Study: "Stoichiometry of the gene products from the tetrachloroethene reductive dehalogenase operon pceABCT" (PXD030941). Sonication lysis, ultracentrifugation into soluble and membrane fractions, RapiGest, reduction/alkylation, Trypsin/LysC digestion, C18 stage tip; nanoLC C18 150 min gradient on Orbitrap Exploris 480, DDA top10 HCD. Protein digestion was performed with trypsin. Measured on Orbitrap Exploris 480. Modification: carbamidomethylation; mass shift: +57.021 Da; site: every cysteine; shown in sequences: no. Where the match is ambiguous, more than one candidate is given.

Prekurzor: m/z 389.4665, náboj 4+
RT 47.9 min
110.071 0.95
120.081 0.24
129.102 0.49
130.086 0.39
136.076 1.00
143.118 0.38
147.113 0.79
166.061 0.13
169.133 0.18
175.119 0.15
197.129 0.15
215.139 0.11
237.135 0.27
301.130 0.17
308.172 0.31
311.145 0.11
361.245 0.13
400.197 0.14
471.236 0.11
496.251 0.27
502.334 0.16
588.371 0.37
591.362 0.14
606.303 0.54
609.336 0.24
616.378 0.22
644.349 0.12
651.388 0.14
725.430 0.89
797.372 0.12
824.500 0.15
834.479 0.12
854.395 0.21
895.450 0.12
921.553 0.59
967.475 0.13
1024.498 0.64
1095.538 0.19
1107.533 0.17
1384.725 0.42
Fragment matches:
y1: 147.113
y3: 361.245
y6: 588.371
y7: 725.430
y8: 824.500
y9: 921.553
y12: 1384.725
b3: 308.172
b4: 471.236
b8: 967.475
b9: 1024.498
b10: 1095.538
y1-H2O: 129.102
y1-NH3: 130.086
a2: 143.118
int PV-CO: 169.133
int PV: 197.129
int TI: 215.139
int VH: 237.135
int HY: 301.130
int VHY: 400.197
imm. H: 110.071
imm. Y: 136.076
Best hit: AVHYYPVHGAVTIK
Match confidence: 0.99
PTMs: none | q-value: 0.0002 | Observed mass: 1553.837 Da | Peptide ends: one end was not made by the enzyme | Residues the ladder does not order: A1-V2, T12-I13